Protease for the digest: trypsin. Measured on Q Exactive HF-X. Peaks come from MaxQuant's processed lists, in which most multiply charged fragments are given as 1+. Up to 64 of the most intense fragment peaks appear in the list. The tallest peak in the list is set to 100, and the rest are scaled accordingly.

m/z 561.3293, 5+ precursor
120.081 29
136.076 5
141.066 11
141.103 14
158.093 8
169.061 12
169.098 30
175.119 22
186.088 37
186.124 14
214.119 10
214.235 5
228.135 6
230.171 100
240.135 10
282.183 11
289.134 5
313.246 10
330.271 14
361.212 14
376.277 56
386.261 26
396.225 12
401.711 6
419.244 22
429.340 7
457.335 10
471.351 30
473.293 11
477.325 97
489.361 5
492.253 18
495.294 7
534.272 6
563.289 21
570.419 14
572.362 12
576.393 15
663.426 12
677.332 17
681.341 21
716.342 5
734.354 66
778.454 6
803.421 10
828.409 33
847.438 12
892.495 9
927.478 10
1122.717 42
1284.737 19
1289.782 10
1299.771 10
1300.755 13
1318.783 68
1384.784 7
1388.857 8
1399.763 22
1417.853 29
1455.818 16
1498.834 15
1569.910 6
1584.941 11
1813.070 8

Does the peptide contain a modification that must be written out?
Yes, specifically a TMT 6/10/11-plex tag on the N-terminus, a TMT 6/10/11-plex tag on K8 and a TMT 6/10/11-plex tag on K20.

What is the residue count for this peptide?
Number of residues: 20.

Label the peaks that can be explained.
376.277 -> y1 +K[+229.1629], 477.325 -> y2 +T, 576.393 -> y3 +V, 663.426 -> y4 +S, 778.454 -> y5 +D, 892.495 -> y6 +N, 361.212 -> b1 +[+229.1629]-M, 492.253 -> b2 +M, 563.289 -> b3 +A, 677.332 -> b4 +N, 734.354 -> b5 +G, 847.438 -> b6 +I, 1584.941 -> b11, 716.342 -> b5-H2O, 1299.771 -> b8-H2O, 1300.755 -> b8-NH3, 282.183 -> PAI internal, 396.225 -> PAIN internal, 495.294 -> PAINV internal, 570.419 -> LK[+229.1629]V internal, 230.171 -> intact tag

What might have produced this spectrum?
[+229.1629]-MMANGILK[+229.1629]VPAINVNDSVTK[+229.1629] 99%

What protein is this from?
Adenosylhomocysteinase (AHCY, P23526), residues 167 to 186.

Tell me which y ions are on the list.
y1, y2, y3, y4, y5 and y6.

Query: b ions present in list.
b1, b2, b3, b4, b5, b6 and b11.